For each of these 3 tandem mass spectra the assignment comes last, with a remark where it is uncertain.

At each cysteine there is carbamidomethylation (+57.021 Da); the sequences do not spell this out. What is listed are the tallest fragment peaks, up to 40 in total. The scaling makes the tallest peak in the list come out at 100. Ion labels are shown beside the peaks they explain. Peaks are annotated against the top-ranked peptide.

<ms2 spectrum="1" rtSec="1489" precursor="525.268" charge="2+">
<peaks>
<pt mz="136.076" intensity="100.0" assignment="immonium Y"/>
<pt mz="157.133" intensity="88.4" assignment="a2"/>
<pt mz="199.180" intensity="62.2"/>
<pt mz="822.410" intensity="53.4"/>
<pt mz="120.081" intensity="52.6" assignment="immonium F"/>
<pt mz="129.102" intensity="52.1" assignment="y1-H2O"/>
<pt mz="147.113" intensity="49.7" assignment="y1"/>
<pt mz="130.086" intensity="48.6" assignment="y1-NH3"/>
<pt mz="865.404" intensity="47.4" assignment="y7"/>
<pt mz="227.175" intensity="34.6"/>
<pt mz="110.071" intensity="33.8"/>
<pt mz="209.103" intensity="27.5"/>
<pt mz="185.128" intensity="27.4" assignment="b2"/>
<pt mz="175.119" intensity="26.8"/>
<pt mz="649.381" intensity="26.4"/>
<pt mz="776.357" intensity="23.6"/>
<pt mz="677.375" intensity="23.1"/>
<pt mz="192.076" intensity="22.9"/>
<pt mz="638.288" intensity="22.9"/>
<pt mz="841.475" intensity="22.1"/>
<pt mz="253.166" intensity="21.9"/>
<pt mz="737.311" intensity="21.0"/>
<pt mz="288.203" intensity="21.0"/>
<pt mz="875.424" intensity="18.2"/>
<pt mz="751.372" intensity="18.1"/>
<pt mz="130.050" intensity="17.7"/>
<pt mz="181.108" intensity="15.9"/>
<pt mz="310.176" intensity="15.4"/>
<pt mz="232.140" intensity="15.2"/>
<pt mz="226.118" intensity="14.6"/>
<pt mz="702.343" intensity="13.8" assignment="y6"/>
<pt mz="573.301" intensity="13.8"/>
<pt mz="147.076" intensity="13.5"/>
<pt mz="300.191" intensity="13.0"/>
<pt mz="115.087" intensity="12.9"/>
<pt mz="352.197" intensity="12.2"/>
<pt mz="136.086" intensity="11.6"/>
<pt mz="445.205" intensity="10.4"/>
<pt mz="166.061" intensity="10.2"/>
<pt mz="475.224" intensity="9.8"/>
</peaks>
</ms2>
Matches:
  ALYEGFTVK plus a sodium ion in place of a proton (+21.982 Da), site not determined (tentative)

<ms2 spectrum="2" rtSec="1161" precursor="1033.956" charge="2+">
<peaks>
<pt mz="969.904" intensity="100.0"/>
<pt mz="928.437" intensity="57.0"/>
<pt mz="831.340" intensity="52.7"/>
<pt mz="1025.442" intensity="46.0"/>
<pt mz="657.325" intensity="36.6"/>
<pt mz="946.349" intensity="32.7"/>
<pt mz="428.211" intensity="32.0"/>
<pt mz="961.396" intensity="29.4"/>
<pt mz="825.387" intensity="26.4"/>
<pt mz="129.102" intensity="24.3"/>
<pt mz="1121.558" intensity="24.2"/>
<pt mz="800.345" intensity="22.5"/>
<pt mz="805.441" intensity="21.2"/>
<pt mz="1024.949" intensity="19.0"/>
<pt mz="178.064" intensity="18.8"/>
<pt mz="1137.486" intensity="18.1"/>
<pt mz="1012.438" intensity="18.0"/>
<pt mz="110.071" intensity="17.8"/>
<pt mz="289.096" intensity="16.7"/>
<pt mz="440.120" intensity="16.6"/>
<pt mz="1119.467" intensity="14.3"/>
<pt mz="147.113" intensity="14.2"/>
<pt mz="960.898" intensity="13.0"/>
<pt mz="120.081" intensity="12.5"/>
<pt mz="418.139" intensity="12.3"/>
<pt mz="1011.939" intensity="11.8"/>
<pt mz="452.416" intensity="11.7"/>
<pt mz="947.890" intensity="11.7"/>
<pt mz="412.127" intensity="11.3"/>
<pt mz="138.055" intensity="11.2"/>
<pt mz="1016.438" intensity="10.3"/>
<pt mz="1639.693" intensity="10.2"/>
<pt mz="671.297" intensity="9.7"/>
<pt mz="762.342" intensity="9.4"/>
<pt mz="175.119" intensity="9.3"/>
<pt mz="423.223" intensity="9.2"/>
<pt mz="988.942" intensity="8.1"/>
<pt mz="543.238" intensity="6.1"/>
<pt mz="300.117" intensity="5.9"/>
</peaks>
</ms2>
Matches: unknown

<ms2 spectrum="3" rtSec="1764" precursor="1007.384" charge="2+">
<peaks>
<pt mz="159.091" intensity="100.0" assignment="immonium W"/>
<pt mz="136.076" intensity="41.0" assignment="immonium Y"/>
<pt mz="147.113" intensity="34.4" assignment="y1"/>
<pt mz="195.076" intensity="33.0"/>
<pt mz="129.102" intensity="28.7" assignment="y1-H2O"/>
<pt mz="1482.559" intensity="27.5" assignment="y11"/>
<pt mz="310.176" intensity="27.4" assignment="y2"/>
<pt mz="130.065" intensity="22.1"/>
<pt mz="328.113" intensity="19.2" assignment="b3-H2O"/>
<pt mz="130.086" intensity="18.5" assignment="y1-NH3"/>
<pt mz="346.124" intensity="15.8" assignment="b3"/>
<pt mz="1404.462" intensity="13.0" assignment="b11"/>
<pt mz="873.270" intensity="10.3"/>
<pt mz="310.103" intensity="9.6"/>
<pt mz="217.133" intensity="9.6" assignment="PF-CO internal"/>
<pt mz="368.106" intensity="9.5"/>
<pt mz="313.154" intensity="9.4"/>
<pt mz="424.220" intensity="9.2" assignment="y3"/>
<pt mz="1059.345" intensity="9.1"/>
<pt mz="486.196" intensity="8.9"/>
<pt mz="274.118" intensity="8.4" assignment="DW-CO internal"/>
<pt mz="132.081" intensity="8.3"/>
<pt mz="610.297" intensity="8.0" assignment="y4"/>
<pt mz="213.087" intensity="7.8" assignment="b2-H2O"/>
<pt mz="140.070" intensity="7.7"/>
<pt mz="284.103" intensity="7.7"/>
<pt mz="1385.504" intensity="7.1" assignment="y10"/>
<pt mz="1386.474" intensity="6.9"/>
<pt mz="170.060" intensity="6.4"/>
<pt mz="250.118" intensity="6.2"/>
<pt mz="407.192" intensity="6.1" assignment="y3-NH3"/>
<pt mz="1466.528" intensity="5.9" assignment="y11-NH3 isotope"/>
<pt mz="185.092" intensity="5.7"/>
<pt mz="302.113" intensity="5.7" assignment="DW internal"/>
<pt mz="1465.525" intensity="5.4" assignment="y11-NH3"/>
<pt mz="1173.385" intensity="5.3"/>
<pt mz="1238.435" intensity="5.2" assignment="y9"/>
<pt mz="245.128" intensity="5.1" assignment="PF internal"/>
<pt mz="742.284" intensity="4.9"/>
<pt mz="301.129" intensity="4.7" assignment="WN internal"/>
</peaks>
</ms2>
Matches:
  ETDWPFCSDEDWNYK and a sodium ion in place of a proton (+21.982 Da), position not fixed by the fragments (good)

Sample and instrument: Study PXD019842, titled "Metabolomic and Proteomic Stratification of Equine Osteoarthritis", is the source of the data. The sample is from Equus caballus. Sample details: material: synovial fluid; extract: ProteoMiner depleted. The sample was digested using trypsin. Measurements were performed with Q Exactive as the instrument.